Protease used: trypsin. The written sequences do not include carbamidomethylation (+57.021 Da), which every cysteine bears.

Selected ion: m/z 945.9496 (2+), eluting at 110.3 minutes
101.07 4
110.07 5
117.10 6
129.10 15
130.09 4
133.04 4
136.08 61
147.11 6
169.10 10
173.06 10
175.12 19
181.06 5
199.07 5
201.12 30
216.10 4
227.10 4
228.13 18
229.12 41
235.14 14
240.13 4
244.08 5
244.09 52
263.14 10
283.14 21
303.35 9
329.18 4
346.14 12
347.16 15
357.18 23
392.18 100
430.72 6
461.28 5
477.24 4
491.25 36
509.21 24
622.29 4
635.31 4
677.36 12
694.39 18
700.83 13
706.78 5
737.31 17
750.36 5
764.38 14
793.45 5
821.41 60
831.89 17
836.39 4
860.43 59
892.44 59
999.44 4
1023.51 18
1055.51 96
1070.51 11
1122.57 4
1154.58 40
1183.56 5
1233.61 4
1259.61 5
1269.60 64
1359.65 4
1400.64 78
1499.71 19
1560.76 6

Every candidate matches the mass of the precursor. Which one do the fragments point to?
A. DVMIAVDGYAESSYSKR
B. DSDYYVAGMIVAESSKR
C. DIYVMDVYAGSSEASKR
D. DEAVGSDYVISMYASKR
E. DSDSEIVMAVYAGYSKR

It's C: DIYVMDVYAGSSEASKR. Matched b and y ions: 2 for A, 2 for B, 21 for C, 2 for D and 1 for E.

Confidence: high
Fragment ions: immonium Y at 136.08, y1 at 175.12, a2 at 201.12, AGS internal at 216.10, b2 at 229.12, YV-CO internal at 235.14, YV internal at 263.14, VMD internal at 346.14, b3 at 392.18, y4 at 461.28, b4 at 491.25, YVMD internal at 509.21, b5 at 622.29, y12 2+ at 635.31, y6 at 677.36, y13 2+ at 700.83, b6 at 737.31, y14 2+ at 750.36, y7 at 764.38, y8 at 821.41, y15 2+ at 831.89, y9 at 892.44, b8 at 999.44, y10 at 1055.51, y11 at 1154.58, y12 at 1269.60, y13 at 1400.64, y14 at 1499.71